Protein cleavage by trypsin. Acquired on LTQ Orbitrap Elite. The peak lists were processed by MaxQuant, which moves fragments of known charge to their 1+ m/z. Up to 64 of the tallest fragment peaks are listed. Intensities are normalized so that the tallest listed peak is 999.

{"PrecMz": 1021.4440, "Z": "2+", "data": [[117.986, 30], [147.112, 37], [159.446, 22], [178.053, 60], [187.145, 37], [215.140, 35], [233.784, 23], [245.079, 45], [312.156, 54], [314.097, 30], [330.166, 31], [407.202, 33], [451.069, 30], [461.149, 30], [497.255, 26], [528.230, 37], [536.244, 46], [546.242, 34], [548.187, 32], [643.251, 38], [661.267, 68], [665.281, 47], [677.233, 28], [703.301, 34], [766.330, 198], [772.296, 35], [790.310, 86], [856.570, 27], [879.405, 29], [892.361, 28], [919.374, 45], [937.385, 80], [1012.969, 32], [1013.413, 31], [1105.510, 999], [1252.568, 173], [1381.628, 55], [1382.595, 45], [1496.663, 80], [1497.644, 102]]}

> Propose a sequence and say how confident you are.
LTDSEDEFPEITEEMEK
Chance of being right: 99%
Runners-up: -

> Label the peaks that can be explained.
{"y1+": 147.112, "a2+": 187.145, "b2+": 215.140, "internal-ED": 245.079, "b3-H2O+": 312.156, "b3+": 330.166, "y3+": 407.202, "internal-SEDE": 461.149, "b5-H2O+": 528.230, "y4+": 536.244, "b5+": 546.242, "b6-H2O+": 643.251, "b6+": 661.267, "y5+": 665.281, "y6+": 766.330, "b7-H2O+": 772.296, "b7+": 790.310, "y7+": 879.405, "b8-H2O+": 919.374, "b8+": 937.385, "y9+": 1105.510, "y10+": 1252.568, "y11+": 1381.628, "y12+": 1496.663}